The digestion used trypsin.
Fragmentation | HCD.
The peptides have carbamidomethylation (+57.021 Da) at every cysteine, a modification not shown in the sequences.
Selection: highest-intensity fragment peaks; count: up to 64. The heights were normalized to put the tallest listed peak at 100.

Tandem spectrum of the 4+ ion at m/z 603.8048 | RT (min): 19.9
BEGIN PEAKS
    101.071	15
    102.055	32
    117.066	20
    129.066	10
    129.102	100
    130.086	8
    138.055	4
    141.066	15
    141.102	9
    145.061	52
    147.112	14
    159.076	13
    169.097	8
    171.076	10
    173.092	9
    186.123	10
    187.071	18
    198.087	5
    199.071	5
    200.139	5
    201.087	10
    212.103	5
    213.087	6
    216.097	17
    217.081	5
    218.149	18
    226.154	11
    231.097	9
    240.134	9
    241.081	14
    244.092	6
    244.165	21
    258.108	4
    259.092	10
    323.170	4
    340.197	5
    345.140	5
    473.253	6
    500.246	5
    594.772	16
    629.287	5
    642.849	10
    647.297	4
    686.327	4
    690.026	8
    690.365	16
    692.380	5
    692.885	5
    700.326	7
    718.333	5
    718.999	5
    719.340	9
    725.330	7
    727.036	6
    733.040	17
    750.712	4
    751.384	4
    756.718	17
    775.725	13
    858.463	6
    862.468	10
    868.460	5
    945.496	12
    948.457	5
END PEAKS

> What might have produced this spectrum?
1. SGAEDQTPKDVPNKSGAEKQTPK, confident

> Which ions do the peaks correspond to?
imm(Q) 101.071; imm(E) 102.055; a2 117.066; y1-18 129.102; y1-17 130.086; b2 145.061; y1 147.112; b3-18 198.087; b3 216.097; y2-18 226.154; y2 244.165; internal GAE 258.108; internal PNK 340.197; b4 345.140; y9^2+ 473.253; y12^2+ 642.849; y19^3+ 690.026; y19^3+ isotope 690.365; y13^2+ 692.380; y13^2+ isotope 692.885; y20^3+ 733.040; y21^3+ 756.718; y22^3+ 775.725; y8 858.463; y16^2+ 862.468; y9 945.496

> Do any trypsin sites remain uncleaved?
3, after K9, K14 and K19.

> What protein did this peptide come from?
Trans-Golgi network integral membrane protein 2 (TGOLN2, O43493), residues 196 to 218.

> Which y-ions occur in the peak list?
y1, y2, y8, y9, y12, y13, y16, y19, y20, y21 and y22.

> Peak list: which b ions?
b2, b3 and b4.